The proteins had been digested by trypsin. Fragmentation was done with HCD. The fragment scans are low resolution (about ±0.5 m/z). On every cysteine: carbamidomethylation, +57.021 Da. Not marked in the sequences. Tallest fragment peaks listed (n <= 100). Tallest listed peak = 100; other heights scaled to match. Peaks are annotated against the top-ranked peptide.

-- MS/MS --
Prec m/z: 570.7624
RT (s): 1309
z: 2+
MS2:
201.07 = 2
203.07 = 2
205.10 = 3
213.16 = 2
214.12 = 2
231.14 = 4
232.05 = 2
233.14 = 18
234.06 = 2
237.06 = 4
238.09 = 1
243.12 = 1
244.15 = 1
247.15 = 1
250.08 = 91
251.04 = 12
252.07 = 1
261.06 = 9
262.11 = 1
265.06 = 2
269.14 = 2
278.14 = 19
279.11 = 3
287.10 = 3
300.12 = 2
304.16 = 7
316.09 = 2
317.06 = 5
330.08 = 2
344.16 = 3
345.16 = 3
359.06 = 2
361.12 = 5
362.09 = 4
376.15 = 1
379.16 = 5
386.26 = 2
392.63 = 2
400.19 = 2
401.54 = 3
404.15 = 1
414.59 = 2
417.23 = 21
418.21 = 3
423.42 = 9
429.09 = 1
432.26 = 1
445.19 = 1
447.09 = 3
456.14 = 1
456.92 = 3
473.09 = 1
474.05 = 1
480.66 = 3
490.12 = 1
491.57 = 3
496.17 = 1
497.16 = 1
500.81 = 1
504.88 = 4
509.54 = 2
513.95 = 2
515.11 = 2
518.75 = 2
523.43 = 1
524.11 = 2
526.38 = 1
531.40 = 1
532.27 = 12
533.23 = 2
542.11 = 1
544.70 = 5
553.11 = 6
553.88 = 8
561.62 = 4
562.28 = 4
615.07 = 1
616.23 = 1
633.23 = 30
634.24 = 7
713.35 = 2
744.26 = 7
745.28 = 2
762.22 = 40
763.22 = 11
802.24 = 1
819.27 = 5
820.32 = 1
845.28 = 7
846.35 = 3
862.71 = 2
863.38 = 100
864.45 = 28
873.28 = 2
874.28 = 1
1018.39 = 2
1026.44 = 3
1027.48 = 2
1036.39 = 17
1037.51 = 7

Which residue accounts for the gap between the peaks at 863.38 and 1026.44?
It works out to 163.06, which fits tyrosine (Y) (residue mass 163.06).

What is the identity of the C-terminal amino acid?
Arginine, i.e. R.

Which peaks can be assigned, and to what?
250.08 a2, 261.06 b2-NH3, 278.14 b2, 287.10 y2-NH3, 304.16 y2, 361.12 b3-H2O, 379.16 b3, 400.19 y3-NH3, 417.23 y3, 418.21 y3 isotope, 423.42 y7-H2O²⁺, 532.27 y4, 533.23 y4 isotope, 633.23 y5, 634.24 y5 isotope, 744.26 y6-H2O, 762.22 y6, 763.22 y6 isotope, 819.27 b7-H2O, 863.38 y7, 864.45 y7 isotope, 1026.44 y8, 1027.48 y8 isotope

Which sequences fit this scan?
  NYTETDIER: 99%

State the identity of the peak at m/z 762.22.
Ion y6 is the peak at m/z 762.22: the last 6 residues (ETDIER), charge 1+.

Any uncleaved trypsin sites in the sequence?
No, none.